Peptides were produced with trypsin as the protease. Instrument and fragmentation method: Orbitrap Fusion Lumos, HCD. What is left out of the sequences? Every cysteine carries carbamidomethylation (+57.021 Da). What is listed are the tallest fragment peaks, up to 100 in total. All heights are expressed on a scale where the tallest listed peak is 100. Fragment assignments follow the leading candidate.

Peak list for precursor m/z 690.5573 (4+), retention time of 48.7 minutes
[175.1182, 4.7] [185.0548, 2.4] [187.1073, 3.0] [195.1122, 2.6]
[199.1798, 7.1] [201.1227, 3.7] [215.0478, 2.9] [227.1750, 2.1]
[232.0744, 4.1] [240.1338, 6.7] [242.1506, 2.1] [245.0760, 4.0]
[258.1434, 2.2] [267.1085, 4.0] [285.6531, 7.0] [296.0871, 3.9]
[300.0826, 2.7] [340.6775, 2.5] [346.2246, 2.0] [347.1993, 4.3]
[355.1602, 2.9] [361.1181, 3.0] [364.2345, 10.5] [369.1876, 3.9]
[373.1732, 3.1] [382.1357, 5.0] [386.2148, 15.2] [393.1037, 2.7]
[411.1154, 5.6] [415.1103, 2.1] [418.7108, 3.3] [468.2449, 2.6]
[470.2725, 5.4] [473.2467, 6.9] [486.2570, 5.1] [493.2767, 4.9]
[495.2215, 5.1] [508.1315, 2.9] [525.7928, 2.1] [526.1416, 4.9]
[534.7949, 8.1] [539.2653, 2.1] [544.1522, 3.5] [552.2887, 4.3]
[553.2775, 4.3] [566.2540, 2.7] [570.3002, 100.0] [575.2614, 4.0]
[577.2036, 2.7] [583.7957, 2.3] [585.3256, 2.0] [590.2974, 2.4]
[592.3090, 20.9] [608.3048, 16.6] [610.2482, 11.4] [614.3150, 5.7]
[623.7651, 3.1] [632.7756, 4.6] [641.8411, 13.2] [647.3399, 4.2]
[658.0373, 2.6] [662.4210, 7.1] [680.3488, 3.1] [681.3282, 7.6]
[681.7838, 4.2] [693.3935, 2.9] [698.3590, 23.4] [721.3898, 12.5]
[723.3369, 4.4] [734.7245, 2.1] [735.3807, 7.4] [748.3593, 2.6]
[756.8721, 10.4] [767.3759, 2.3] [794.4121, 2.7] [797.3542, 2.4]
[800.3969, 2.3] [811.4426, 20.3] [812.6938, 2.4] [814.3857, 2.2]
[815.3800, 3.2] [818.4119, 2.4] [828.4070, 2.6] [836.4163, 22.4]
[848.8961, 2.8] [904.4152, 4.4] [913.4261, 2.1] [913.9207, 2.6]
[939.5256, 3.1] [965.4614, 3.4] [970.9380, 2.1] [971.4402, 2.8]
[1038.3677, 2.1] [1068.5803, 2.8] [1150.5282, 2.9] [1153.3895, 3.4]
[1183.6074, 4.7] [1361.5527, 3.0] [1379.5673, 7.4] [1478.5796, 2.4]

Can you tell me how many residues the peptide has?
Residue count: 23.

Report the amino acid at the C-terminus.
The residue is arginine (R).

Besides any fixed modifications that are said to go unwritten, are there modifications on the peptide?
Yes, this peptide carries phosphorylation on S9.

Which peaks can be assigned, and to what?
y_1 +R at 175.1182, y_3 +PN at 386.2148, y_4 +S at 473.2467, y_5 +P at 570.3002, y_5²⁺ at 285.6531, y_6 +Q at 698.3590, y_7 +L at 811.4426, y_8²⁺ +K at 470.2725, y_9 +E at 1068.5803, y_9²⁺ at 534.7949, y_10 +D at 1183.6074, y_10²⁺ at 592.3090, y_11²⁺ +V at 641.8411, y_13²⁺ +DD at 756.8721, y_14²⁺ +D at 814.3857, b_2 +LL at 227.1750, b_3 +H at 364.2345, b_4 +E at 493.2767, b_5 +D at 608.3048, b_6 +L at 721.3898, b_7 +D at 836.4163, b_7²⁺ at 418.7108, b_8 +E at 965.4614, y_3-NH3 at 369.1876, y_5-H2O at 552.2887, y_5-NH3 at 553.2775, y_6-H2O at 680.3488, y_6-NH3 at 681.3282, y_6-H2O²⁺ at 340.6775, y_7-NH3 at 794.4121, y_9-H2O²⁺ at 525.7928, y_10-NH3²⁺ at 583.7957, y_13-NH3²⁺ at 748.3593, y_15-H3PO4²⁺ at 848.8961, b_3-H2O at 346.2246, b_5-H2O at 590.2974, b_7-H2O at 818.4119, b_10-H3PO4²⁺ at 575.2614, b_11-H3PO4²⁺ at 632.7756, b_12-H3PO4 at 1379.5673, a_2 at 199.1798, a_6 at 693.3935, int. EK-H2O at 240.1338, int. LQ at 242.1506, int. ED at 245.0760, int. EK at 258.1434, int. HE at 267.1085, int. DEK-H2O at 355.1602, int. DEK at 373.1732, int. HED at 382.1357, int. DEKL at 486.2570, int. LHED at 495.2215

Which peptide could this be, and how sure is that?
{"LLHEDLDES(+79.97)DDDVDEKLQPSPNR": 0.99}

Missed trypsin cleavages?
1, on the C-terminal side of K16.

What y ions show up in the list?
y1, y3, y4, y5, y6, y7, y8, y9, y10, y11, y13 and y14.

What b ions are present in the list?
b2, b3, b4, b5, b6, b7 and b8.

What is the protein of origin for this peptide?
Arf-GAP with SH3 domain, ANK repeat and PH domain-containing protein 2 (Asap2, Q7SIG6), residues 696 to 718.